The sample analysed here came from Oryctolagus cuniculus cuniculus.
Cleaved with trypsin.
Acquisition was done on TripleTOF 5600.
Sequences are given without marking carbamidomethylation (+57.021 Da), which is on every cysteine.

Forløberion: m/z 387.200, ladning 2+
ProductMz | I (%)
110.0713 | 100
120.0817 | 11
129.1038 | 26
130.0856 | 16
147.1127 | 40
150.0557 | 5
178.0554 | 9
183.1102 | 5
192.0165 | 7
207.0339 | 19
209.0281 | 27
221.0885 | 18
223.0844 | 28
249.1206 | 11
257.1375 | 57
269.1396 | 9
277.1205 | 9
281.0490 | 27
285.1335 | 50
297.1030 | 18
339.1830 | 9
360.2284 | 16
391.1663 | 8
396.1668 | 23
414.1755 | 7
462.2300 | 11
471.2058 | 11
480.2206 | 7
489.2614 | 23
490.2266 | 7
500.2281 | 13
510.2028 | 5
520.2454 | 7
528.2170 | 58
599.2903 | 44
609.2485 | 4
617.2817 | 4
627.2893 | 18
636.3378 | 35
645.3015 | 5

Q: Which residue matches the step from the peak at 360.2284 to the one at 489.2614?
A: Gap: 129.0330 | Match: glutamate (E) | Residue mass: 129.0426

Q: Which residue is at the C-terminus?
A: K (lysine).

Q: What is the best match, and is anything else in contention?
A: HFEGGVK, 99%

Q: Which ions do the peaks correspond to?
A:
Imm-H 110.0713
Imm-F 120.0817
y1-H2O 129.1038
y1-NH3 130.0856
y1 147.1127
a2 257.1375
int. FE 277.1205
b2 285.1335
y4 360.2284
b3-H2O 396.1668
b3 414.1755
b4 471.2058
y5 489.2614
a5 500.2281
b5-H2O 510.2028
b5 528.2170
a6 599.2903
b6 627.2893
y6 636.3378

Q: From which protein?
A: Tetratricopeptide repeat domain 39A (TTC39A, A0A5F9DL20), residues 186 to 192.

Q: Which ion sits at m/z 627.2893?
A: m/z: 627.2893 | Ion: b6 | Description: the first 6 residues (HFEGGV), charge 1+

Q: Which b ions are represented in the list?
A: b2, b3, b4, b5 and b6.

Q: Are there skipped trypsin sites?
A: It has none.